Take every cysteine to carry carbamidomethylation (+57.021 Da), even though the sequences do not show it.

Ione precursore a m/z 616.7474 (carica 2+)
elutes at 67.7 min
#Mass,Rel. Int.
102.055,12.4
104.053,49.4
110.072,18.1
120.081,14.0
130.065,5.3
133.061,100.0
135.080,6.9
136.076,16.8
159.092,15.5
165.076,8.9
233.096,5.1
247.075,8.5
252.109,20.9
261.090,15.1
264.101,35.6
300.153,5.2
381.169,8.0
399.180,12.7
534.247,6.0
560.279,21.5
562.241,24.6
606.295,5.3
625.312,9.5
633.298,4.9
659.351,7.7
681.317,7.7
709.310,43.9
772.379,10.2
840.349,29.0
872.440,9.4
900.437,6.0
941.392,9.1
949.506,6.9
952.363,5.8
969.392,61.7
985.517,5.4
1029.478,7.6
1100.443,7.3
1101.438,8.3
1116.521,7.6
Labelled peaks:
- 102.06: E immonium
- 104.05: M immonium
- 110.07: H immonium
- 120.08: F immonium
- 133.06: y1
- 136.08: Y immonium
- 233.10: int ME-CO
- 247.08: y2-NH3
- 252.11: b2
- 261.09: int ME
- 264.10: y2
- 381.17: b3-H2O
- 399.18: b3
- 534.25: a4
- 562.24: b4
- 681.32: a5
- 709.31: b5
- 840.35: b6
- 941.39: a7
- 952.36: b7-NH3
- 969.39: b7
- 1100.44: b8
- 1101.44: b8 13C
Plausible peptides:
  HNFYFMEMN: almost certain
Modified residues: none
Molecular formula: C56H73N13O15S2
Monoisotopic mass: 1231.4791 Da
Precursor error: +1.0 ppm
From protein: Methylcrotonoyl-CoA carboxylase subunit alpha, mitochondrial (Mccc1, Q5I0C3)
Location: 325-333

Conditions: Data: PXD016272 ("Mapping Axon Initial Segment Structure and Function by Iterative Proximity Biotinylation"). Sample species: Rattus norvegicus. The sample: strain: Sprague-Dawley; material: primary hippocampal neurons; extract: streptavidin pull-down of biotinylated proteins. Protease: trypsin. Ion dissociation was performed by HCD.